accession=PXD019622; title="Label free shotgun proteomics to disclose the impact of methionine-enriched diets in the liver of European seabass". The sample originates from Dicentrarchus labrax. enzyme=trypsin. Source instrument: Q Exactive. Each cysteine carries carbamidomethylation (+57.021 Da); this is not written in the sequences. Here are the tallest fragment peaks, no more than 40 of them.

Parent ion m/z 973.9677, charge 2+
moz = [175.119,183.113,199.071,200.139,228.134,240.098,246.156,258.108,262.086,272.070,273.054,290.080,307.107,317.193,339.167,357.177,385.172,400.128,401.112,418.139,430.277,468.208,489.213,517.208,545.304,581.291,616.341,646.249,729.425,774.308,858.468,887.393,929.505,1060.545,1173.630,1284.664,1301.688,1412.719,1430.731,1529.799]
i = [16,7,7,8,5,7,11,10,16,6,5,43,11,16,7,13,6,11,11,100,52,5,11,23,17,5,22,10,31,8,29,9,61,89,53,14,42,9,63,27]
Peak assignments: 175.119: y1 | 200.139: internal QV-CO | 228.134: internal QV | 240.098: internal EQ-H2O | 246.156: y2 | 258.108: internal EQ | 262.086: a2 | 272.070: b2-H2O | 290.080: b2 | 317.193: y3 | 339.167: internal EQV-H2O | 357.177: internal EQV | 400.128: b3-H2O | 401.112: b3-NH3 | 418.139: b3 | 430.277: y4 | 489.213: a4 | 517.208: b4 | 545.304: y5 | 616.341: y6 | 646.249: b5 | 729.425: y7 | 774.308: b6 | 858.468: y8 | 887.393: b7 | 929.505: y9 | 1060.545: y10 | 1173.630: y11 | 1284.664: y12-NH3 | 1301.688: y12 | 1412.719: y13-H2O | 1430.731: y13 | 1529.799: y14
Suggested sequence: CEQVEQLMAELADLAAR, almost certain, 99%
Modified residues: only the fixed ones | Formula: C80H135N23O29S2 | Theoretical neutral mass: 1945.9237 Da | Share of listed intensity explained: 95% | Bonds covered: 15 of 16 | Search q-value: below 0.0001 | Neutral mass: 1945.921 Da | Order not fixed by the main ion series: C1-E2